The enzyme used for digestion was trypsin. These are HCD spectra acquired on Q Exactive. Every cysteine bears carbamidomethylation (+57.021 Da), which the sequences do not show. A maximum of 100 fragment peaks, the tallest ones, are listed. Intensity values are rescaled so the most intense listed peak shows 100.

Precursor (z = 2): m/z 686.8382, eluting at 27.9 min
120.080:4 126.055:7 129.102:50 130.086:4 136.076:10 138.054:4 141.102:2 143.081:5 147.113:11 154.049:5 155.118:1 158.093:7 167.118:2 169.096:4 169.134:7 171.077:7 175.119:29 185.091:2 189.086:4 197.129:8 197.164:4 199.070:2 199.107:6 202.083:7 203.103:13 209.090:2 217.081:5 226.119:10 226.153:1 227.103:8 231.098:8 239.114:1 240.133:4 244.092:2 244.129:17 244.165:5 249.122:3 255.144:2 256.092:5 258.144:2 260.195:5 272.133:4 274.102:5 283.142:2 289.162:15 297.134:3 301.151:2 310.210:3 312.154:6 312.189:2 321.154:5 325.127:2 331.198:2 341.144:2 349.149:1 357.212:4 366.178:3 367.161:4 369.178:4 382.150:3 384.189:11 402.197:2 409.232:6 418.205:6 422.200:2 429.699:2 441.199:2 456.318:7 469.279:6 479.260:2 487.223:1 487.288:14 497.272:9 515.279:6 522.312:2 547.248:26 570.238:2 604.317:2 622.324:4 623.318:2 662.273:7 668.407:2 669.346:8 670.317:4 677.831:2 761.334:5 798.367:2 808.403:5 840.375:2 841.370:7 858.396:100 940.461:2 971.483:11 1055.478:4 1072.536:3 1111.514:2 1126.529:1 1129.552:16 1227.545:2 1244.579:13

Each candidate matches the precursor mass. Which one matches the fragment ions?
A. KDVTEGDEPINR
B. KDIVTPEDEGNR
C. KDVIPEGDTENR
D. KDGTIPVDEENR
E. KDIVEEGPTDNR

Chosen: D (KDGTIPVDEENR). For the b and y ions, the match counts are 5 for A, 6 for B, 6 for C, 16 for D and 6 for E.

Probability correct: 0.99
Peak assignments: y7 (858.40), y1 (175.12), y4 (547.25), b2 (244.13), y10 (1129.55), y2 (289.16), a5 (487.29), y11 (1244.58), b4-H2O (384.19), y8 (971.48), b2-H2O (226.12), b5-H2O (497.27), b2-NH3 (227.10), int(PV) (197.13), int(PV-CO) (169.13), y7-NH3 (841.37), y5 (662.27), y1-NH3 (158.09), y3 (418.21), int(PVD) (312.15), b5 (515.28), int(DGT) (274.10), y6 (761.33), int(DGT-H2O) (256.09), y2-NH3 (272.13), int(IPV) (310.21), y9 (1072.54), b4 (402.20), y7++ (429.70), int(EN) (244.09), parent-H2O++ (677.83), b3 (301.15), int(PVDE) (441.20), b3-H2O (283.14), y11-NH3 (1227.55), int(PVDEE) (570.24), y7-H2O (840.38)